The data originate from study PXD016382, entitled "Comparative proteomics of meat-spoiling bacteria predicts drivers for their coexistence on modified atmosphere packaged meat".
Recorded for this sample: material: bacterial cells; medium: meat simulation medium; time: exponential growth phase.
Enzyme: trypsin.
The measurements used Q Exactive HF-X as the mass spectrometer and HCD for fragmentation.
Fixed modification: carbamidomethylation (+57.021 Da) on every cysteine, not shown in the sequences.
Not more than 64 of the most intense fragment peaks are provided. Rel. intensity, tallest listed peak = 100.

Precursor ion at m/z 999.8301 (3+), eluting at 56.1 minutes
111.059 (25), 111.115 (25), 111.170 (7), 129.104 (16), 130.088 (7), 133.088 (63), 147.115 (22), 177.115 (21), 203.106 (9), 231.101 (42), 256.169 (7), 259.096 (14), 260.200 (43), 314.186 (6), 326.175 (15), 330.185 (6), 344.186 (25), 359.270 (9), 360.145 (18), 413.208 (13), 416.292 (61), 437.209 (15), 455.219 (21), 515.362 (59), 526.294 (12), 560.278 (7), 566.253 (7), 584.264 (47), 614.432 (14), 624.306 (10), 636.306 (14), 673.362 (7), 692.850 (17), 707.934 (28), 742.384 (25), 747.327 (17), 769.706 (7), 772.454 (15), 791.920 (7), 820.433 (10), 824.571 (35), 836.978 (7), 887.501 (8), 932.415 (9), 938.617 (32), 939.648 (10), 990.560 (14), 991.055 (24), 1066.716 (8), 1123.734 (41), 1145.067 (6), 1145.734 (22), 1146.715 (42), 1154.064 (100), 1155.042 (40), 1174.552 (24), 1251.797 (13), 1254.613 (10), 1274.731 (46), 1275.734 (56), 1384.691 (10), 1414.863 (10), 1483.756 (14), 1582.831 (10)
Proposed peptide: TELFSLPPETIVYSGHGDDTTIGYEQK (60%)
Observed mass: 2996.468 Da
What each peak is: 129.104 y1-H2O+ | 130.088 y1-NH3+ | 147.115 y1+ | 203.106 a2+ | 231.101 b2+ | 326.175 b3-H2O+ | 344.186 b3+ | 560.278 b5-H2O+ | 624.306 y5+ | 673.362 b6-H2O+ | 820.433 y7-H2O+ | 1154.064 y21++